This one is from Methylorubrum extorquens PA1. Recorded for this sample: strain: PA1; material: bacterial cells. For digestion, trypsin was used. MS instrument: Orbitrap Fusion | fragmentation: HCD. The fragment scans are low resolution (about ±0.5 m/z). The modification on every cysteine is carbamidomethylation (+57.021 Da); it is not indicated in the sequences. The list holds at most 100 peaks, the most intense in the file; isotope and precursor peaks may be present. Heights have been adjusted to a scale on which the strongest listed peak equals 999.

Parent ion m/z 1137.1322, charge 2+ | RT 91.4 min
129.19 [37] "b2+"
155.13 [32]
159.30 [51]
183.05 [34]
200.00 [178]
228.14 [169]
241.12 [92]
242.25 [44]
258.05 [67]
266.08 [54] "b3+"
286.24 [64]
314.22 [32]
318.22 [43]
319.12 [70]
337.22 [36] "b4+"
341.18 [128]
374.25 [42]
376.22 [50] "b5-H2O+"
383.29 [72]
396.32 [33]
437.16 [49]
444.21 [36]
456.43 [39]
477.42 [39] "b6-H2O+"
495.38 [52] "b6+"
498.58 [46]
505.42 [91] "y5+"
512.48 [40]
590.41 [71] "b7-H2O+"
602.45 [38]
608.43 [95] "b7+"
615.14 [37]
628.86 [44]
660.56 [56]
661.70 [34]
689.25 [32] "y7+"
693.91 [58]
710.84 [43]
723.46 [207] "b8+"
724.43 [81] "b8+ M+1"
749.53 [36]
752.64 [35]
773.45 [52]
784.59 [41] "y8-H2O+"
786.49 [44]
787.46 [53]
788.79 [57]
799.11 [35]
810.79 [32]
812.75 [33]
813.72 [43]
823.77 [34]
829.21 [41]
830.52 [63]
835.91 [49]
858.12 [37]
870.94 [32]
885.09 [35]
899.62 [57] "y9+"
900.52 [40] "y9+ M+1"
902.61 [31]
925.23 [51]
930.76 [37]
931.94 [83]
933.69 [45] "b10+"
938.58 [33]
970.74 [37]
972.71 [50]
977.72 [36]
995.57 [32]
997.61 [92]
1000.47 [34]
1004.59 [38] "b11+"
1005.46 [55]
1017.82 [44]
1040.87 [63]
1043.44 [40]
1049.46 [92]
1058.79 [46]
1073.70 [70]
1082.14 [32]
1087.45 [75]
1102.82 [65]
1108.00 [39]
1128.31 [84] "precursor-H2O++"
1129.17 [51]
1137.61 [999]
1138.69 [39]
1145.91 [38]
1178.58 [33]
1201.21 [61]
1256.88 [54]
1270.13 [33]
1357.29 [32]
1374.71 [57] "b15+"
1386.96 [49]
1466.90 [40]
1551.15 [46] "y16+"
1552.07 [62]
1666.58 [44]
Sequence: AGHAGTLDPLASGILPIALGEATK
Reliability: firm
Modified residues: none
Elemental formula: C101H169N27O32
Theoretical neutral mass: 2272.2427 Da
Intensity explained: 20%
Organism: Methylorubrum extorquens
Order not fixed by the main ion series: A1-G2, G5-T6, P9-L10, S12-L15, P16-I17, A18-L19, G20-K24